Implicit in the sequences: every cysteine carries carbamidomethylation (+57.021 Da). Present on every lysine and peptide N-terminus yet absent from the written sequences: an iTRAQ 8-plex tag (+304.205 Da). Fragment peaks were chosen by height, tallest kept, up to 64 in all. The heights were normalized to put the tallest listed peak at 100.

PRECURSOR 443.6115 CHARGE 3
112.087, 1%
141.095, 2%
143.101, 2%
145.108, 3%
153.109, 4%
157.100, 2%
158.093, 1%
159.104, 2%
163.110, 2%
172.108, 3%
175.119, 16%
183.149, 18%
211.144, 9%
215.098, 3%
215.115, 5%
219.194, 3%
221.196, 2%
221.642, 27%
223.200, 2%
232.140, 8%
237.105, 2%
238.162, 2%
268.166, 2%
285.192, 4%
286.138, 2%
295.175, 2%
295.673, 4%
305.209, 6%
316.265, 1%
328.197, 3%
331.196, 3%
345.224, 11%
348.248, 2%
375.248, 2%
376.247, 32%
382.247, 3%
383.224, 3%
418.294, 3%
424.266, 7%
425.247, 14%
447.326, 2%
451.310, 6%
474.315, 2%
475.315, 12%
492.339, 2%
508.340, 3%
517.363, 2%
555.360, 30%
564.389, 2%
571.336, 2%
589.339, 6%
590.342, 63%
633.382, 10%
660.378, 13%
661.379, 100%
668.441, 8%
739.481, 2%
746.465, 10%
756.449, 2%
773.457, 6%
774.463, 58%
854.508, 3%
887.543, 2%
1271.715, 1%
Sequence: AVDALIPIGR
Reliability: 99%
Modified residues: only the fixed ones
Formula: C53[13C]7H105N16[15N]O16
Monoisotopic mass: 1327.8130 Da
Precursor mass error: -0.3 ppm
Intensity explained: 82%
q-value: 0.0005
Precursor neutral mass: 1327.813 Da
Fragment ions: 112.087 is immonium R-NH3, 158.093 is y1-NH3+, 175.119 is y1+, 183.149 is int(IP-CO), 211.144 is int(IP), 215.115 is y2-NH3+, 221.642 is y4++, 232.140 is y2+, 268.166 is int(PIG), 286.138 is int(VDA), 305.209 is intact tag, 328.197 is y3-NH3+, 345.224 is y3+, 376.247 is b1+, 424.266 is y4-H2O+, 425.247 is y4-NH3+, 447.326 is a2+, 475.315 is b2+, 555.360 is y5+, 590.342 is b3+, 633.382 is a4+, 661.379 is b4+, 668.441 is y6+, 739.481 is y7+, 746.465 is a5+, 756.449 is b5-H2O+, 774.463 is b5+, 854.508 is y8+, 887.543 is b6+

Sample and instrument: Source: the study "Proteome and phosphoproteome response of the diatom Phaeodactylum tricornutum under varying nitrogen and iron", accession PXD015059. The sample comes from Phaeodactylum tricornutum. The sample: material: cells. Protease for the digest: trypsin. What were the spectra measured on? LTQ Orbitrap Velos.